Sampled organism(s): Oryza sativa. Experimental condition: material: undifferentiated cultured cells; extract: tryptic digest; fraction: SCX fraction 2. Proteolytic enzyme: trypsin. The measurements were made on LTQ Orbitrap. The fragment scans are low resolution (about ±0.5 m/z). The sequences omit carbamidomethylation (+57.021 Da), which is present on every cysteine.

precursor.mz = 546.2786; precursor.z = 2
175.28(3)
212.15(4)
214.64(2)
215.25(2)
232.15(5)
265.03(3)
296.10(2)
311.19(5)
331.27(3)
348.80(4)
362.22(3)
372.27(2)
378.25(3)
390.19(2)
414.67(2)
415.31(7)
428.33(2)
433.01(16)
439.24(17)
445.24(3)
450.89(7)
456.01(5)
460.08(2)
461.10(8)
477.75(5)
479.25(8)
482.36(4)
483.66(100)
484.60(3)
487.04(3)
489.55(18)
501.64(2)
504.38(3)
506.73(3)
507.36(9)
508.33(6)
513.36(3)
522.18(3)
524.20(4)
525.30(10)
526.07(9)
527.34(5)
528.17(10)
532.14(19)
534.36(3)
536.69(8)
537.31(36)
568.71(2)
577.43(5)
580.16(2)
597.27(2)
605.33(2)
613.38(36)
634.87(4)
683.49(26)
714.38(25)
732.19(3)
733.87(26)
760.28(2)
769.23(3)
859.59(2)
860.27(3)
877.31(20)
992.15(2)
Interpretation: VDYTAPNVGR (almost certain, 99%)
PTMs: none | Calculated mass: 1090.5407 Da | Mass error: +1.8 ppm | Explained intensity: 34% | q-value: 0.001 | Observed mass: 1090.543 Da | Residues whose order the peaks leave open: V1-D2, A5-P6, G9-R10
Annotation:
y2 232.15
y3 331.27
b3 378.25
y4-NH3 428.33
y8^2+ 439.24
y4 445.24
b4 479.25
y5-NH3 525.30
b5-H2O 532.14
prec-H2O^2+ 537.31
y6 613.38
y7 714.38
y8 877.31